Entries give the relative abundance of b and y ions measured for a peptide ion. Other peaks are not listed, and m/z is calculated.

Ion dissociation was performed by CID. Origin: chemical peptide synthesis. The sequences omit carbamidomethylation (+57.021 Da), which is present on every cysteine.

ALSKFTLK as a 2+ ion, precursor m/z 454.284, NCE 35
836.5240: 1 y7+;
761.4556: 21 b7+;
723.4399: 100 y6+;
648.3715: 9 b6+;
636.4079: 11 y5+;
547.3239: 4 b5+;
508.3130: 17 y4+;
418.7657: 30 y7++;
400.2554: 6 b4+;
381.2314: 3 b7++;
362.2236: 54 y6++;
361.2445: 5 y3+;
324.6894: 1 b6++;
272.1605: 4 b3+;
260.1969: 5 y2+;
200.6314: 3 b4++;
185.1284: 20 b2+;
147.1128: 12 y1+

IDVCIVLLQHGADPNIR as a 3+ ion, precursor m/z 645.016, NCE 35
1054.5966: 2 b9+;
926.5380: 4 b8+;
910.4778: 33 y16++;
879.9640: 3 b16++;
879.4431: 5 y8+;
852.9644: 84 y15++;
813.4539: 12 b7+;
803.4301: 100 y14++;
742.3842: 7 y7+;
723.4148: 63 y13++;
717.8741: 10 b13++;
700.3698: 16 b6+;
685.3628: 2 y6+;
666.8727: 81 y12++;
660.3607: 3 b12++;
624.8421: 7 b11++;
617.3386: 49 y11++;
614.3256: 9 y5+;
601.3014: 18 b5+;
596.3314: 5 b10++;
560.7965: 35 y10++;
504.2545: 6 y9++;
499.2987: 31 y4+;
488.2173: 11 b4+;
440.2252: 14 y8++;
402.2459: 3 y3+;
328.1867: 8 b3+;
288.2030: 3 y2+;
229.1183: 9 b2+;
201.6266: 3 y3++

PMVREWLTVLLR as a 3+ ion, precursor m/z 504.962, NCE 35
708.4132: 74 y11++;
669.8837: 2 b11++;
642.8929: 100 y10++;
593.3588: 20 y9++;
456.7416: 2 b7++;
328.1689: 2 b3+;
229.1005: 10 b2+;
201.1472: 11 y3++;
175.1190: 2 y1+

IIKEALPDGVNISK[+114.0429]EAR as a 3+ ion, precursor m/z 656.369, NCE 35
1299.6652: 2 y11+;
1263.7307: 2 b12+;
1150.6466: 8 b11+;
1087.5854: 3 y9+;
1036.6038: 13 b10+;
1030.5640: 1 y8+;
937.5353: 10 b9+;
931.4955: 41 y7+;
927.5076: 5 y16++;
896.9938: 13 b16++;
880.5139: 14 b8+;
870.9656: 26 y15++;
861.4753: 9 b15++;
817.4526: 23 y6+;
806.9181: 25 y14++;
796.9540: 7 b14++;
765.4869: 1 b7+;
742.3968: 21 y13++;
706.8782: 18 y12++;
704.3686: 100 y5+;
675.8850: 2 b13++;
668.4341: 53 b6+;
650.3362: 17 y11++;
632.3690: 23 b12++;
617.3365: 24 y4+;
601.8098: 4 y10++;
575.8270: 16 b11++;
555.3501: 19 b5+;
544.2964: 32 y9++;
518.8055: 6 b10++;
515.7856: 3 y8++;
484.3130: 13 b4+;
469.2713: 4 b9++;
466.2514: 34 y7++;
440.7606: 2 b8++;
409.2299: 12 y6++;
383.2471: 1 b7++;
375.1987: 16 y3+;
355.2704: 3 b3+;
352.6879: 8 y5++;
309.1719: 2 y4++;
246.1561: 16 y2+;
227.1754: 4 b2+

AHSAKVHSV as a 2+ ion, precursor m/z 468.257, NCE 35
731.3947: 14 b7+;
727.4097: 100 y7+;
640.3777: 25 y6+;
594.3358: 7 b6+;
569.3406: 7 y5+;
495.2674: 3 b5+;
441.2456: 10 y4+;
432.7379: 29 y8++;
409.7170: 46 b8++;
367.1725: 4 b4+;
366.2010: 24 b7++;
342.1772: 10 y3+;
296.1353: 14 b3+;
248.1373: 3 b5++;
209.1033: 76 b2+;
205.1183: 8 y2+

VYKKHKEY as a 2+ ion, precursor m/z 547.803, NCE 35
995.5309: 15 y7+;
832.4676: 48 y6+;
784.4828: 71 b6+;
704.3726: 90 y5+;
656.3879: 20 b5+;
576.2776: 78 y4+;
519.3289: 50 b4+;
498.2691: 73 y7++;
457.2664: 57 b7++;
439.2187: 34 y3+;
416.7374: 100 y6++;
392.7451: 13 b6++;
391.2340: 21 b3+;
182.0812: 22 y1+